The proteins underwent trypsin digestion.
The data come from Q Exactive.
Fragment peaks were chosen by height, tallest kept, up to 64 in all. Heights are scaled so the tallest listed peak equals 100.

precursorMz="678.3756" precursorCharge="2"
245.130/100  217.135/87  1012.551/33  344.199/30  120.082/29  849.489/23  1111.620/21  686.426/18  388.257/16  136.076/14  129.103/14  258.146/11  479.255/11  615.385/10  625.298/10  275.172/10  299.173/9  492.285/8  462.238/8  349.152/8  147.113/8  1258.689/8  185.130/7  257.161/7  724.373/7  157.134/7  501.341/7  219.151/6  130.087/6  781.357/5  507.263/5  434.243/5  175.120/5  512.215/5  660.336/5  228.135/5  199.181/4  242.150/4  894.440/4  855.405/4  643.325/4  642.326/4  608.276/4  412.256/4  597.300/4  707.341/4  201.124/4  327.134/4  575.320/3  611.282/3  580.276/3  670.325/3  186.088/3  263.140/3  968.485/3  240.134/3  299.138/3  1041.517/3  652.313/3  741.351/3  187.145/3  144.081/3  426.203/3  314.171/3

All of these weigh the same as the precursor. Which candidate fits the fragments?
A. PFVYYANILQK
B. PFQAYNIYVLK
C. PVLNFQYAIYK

A fits best. Count of matched b and y ions: 16 for A, 5 for B and 2 for C.

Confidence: very strong, 99%
Matched peaks: 120.082 -> immonium F | 129.103 -> y1-H2O | 130.087 -> y1-NH3 | 136.076 -> immonium Y | 147.113 -> y1 | 186.088 -> internal AN | 217.135 -> a2 | 228.135 -> internal NI | 242.150 -> internal LQ | 245.130 -> b2 | 257.161 -> y2-H2O | 258.146 -> y2-NH3 | 263.140 -> internal VY | 275.172 -> y2 | 299.138 -> internal YY-CO | 299.173 -> internal ANI | 327.134 -> internal YY | 344.199 -> b3 | 349.152 -> internal YAN | 388.257 -> y3 | 412.256 -> internal ANIL | 426.203 -> internal VYY | 462.238 -> internal YANI | 501.341 -> y4 | 507.263 -> b4 | 512.215 -> internal YYAN | 615.385 -> y5 | 652.313 -> b5-H2O | 670.325 -> b5 | 686.426 -> y6 | 849.489 -> y7 | 855.405 -> b7 | 968.485 -> b8 | 1012.551 -> y8 | 1111.620 -> y9 | 1258.689 -> y10